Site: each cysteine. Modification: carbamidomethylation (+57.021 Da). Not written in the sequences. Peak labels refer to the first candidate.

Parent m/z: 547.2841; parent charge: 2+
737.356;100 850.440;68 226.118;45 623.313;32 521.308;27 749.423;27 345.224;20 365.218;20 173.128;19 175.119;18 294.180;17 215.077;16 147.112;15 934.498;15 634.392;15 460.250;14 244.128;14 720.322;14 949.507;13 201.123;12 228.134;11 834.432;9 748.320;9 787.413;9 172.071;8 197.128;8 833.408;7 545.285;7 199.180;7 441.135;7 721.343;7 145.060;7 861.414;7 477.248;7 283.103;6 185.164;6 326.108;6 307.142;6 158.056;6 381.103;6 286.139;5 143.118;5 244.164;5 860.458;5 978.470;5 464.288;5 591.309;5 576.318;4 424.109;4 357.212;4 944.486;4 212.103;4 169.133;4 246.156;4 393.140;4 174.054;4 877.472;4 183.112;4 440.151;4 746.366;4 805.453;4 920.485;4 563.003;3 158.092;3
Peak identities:
- 175.119: y1
- 246.156: y2
- 345.224: y3
- 460.250: y4
- 623.313: y5
- 737.356: y6
- 850.440: y7
- 949.507: y8
- 145.060: b1
- 244.128: b2
- 357.212: b3
- 158.092: y1-NH3
- 833.408: y7-NH3
- 226.118: b2-H2O
- 228.134: IN internal
- 286.139: DVA internal
- 393.140: NYD internal
Top candidate: [Carbamyl]-TVINYDVAR
Certainty: 99%
Mass error: -2.5 ppm
Bonds covered: 8 of 8
Protein match: ATP-dependent RNA helicase DDX42 (DDX42, Q86XP3)
Species: Homo sapiens
Order not shown by the fragments: none

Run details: Sample source (organism): Homo sapiens. The sample: strain: NB4; material: cells; medium: RPMI-1640; method: label-free nanoLC-MS/MS, Q Exactive, Top10 HCD. The digest was prepared with trypsin. Fragmentation mode: HCD.